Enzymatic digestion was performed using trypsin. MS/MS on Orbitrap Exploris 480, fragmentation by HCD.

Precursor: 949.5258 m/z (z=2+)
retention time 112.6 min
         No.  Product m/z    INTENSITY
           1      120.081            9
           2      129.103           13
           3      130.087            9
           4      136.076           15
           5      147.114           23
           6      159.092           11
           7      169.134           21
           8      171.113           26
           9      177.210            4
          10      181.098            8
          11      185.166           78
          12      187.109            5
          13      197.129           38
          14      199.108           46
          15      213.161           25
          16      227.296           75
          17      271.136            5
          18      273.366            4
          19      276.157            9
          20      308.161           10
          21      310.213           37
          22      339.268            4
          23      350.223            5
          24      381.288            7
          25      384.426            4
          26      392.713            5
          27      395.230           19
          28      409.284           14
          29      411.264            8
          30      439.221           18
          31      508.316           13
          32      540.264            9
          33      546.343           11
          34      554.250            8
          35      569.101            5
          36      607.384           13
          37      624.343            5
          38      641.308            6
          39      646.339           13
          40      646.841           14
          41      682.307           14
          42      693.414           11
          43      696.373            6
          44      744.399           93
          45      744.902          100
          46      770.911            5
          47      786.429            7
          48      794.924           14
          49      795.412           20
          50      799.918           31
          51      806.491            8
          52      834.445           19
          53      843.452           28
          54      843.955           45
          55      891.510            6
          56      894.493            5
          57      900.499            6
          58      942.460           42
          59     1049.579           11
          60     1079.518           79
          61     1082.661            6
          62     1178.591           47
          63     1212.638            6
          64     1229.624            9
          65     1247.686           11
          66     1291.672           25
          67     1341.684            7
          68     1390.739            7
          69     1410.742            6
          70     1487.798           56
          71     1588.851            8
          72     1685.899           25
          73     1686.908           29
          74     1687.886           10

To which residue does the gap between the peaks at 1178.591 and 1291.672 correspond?
Delta = 113.081; match: leucine or isoleucine (L/I) (residue mass 113.084).

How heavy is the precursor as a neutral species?
Computed: 1897.037 Da. Method: (m/z − 1.00728) × 2.

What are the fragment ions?
120.081 is imm. F, 129.103 is y1-H2O, 130.087 is y1-NH3, 136.076 is imm. Y, 147.114 is y1, 169.134 is PV-CO internal, 171.113 is PT-CO internal, 181.098 is PT-H2O internal, 185.166 is a2, 197.129 is PV internal, 199.108 is PT internal, 213.161 is b2, 276.157 is y2, 310.213 is b3, 350.223 is IVH internal, 395.230 is PTPV internal, 409.284 is PVIV internal, 411.264 is b4, 439.221 is y3, 508.316 is b5, 540.264 is y8^2, 546.343 is PVIVH internal, 554.250 is y4, 607.384 is b6, 646.339 is y10^2, 646.841 is y10^2 iso1, 682.307 is y5, 693.414 is PVIVHF internal, 744.399 is y12^2, 744.902 is y12^2 iso1, 794.924 is y13^2, 834.445 is y14-H2O^2, 843.452 is y14^2, 843.955 is y14^2 iso1, 942.460 is y7, 1079.518 is y8, 1178.591 is y9, 1291.672 is y10, 1390.739 is y11, 1487.798 is y12, 1588.851 is y13, 1685.899 is y14, 1686.908 is y14 iso1

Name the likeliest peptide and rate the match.
VIPTPVIVHFIQDYEK - confident, 99%

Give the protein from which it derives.
Protease Do-like 9 (DEGP9, Q9FL12), residues 308 to 323; it is shared, with other genes numbering 1.

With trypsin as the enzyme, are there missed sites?
Zero.

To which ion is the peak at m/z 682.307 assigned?
For m/z 682.307, the assignment is y5: the last 5 residues (QDYEK), charge 1+.

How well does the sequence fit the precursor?
Expected m/z 949.5247; deviation +1.1 ppm.